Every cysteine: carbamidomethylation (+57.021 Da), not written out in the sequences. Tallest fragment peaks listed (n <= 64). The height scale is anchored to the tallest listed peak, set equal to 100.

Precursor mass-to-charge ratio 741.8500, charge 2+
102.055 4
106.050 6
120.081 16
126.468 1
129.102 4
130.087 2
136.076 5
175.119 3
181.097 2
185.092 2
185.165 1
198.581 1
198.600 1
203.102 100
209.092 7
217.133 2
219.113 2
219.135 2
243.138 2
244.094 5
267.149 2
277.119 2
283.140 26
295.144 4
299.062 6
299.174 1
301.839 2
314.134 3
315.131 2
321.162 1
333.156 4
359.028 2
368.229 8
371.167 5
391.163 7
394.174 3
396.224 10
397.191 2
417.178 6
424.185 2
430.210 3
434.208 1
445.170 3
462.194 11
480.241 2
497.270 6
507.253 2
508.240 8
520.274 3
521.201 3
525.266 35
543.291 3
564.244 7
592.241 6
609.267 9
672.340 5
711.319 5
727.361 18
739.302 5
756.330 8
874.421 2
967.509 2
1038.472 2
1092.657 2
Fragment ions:
* 106.05 = y1
* 203.10 = y2
* 727.36 = y7
* 874.42 = y8
* 219.11 = b2
* 333.16 = b3
* 462.19 = b4
* 609.27 = b5
* 756.33 = b6
* 1038.47 = b9
* 185.09 = y2-18
* 314.13 = y3-18
* 445.17 = b4-17
* 592.24 = b5-17
* 739.30 = b6-17
* 244.09 = NE internal
* 267.15 = FF-28 internal
* 277.12 = EF internal
* 283.14 = PGQ internal
* 295.14 = FF internal
* 299.17 = GQI internal
* 315.13 = ANE internal
* 391.16 = NEF internal
* 396.22 = PGQI internal
* 424.19 = EFF internal
* 430.21 = FPGQ internal
* 525.27 = PGQIE internal
* 102.06 = immonium E
* 120.08 = immonium F
Interpretation: FANEFFPGQIEPS
Certainty: almost certain
Other contenders: -
Formula: C70H95N15O21; Share of listed intensity explained: 72%; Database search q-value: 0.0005; Protein match: Glycerol-3-phosphate dehydrogenase [NAD(+)] (SMACR_01427, A0A8S8ZVL7); Residues: 420-432; Residues whose order the peaks leave open: F1-A2, P7-Q9, I10-E11

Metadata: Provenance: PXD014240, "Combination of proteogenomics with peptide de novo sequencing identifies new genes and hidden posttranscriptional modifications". The biological source of the sample is Sordaria macrospora. Proteolysis: trypsin.